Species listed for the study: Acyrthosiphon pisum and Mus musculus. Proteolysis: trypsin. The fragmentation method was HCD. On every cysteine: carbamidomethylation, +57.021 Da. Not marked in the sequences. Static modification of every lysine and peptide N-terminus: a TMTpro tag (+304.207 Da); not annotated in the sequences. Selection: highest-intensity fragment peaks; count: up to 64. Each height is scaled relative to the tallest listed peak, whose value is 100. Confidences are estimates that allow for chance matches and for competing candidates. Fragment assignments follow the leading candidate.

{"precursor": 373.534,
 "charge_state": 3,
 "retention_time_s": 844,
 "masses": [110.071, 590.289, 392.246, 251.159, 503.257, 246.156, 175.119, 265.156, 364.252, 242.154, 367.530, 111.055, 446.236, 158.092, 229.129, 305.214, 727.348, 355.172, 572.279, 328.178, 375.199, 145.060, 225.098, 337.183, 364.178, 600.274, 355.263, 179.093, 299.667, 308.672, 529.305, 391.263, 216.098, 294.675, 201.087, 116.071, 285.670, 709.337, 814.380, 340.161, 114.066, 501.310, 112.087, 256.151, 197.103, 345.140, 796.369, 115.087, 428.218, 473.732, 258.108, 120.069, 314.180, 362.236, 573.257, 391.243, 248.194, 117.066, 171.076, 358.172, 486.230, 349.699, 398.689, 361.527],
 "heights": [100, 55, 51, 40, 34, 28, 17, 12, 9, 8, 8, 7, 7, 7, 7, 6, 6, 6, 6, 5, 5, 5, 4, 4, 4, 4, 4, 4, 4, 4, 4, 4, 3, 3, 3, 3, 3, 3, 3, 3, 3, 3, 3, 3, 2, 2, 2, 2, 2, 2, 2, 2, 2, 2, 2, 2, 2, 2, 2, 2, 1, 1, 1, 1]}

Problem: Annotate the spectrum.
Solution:
* 175.119 = y1 +R
* 246.156 = y2 +A
* 375.199 = y3 +E
* 446.236 = y4 +A
* 503.257 = y5 +G
* 590.289 = y6 +S
* 727.348 = y7 +H
* 364.178 = y7 2+
* 392.246 = b1 +S
* 529.305 = b2 +H
* 265.156 = b2 2+
* 308.672 = b3 2+ +S
* 337.183 = b4 2+ +G
* 158.092 = y1-NH3
* 229.129 = y2-NH3
* 358.172 = y3-NH3
* 486.230 = y5-NH3
* 572.279 = y6-H2O
* 573.257 = y6-NH3
* 709.337 = y7-H2O
* 355.172 = y7-H2O 2+
* 256.151 = b2-H2O 2+
* 299.667 = b3-H2O 2+
* 328.178 = b4-H2O 2+
* 364.252 = a1
* 501.310 = a2
* 367.530 = precursor-H2O 3+
* 117.066 = SG-CO internal
* 145.060 = SG internal
* 197.103 = HS-CO internal
* 201.087 = AE internal
* 216.098 = SGA internal
* 225.098 = HS internal
* 258.108 = GAE internal
* 345.140 = SGAE internal
* 110.071 = imm(H)
* 112.087 = imm(R-NH3)
* 305.214 = whole tag

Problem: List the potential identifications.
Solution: SHSGAEAR
Conf.: very high, 99%

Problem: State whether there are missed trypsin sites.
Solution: None present.

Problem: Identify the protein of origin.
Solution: Long-chain specific acyl-CoA dehydrogenase, mitochondrial (Acadl, P51174, Mus musculus), residues 28 to 35.

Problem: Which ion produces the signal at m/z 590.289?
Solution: Ion y6 is the peak at m/z 590.289: the last 6 residues (SGAEAR), charge 1+.

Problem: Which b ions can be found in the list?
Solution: b1, b2, b3 and b4.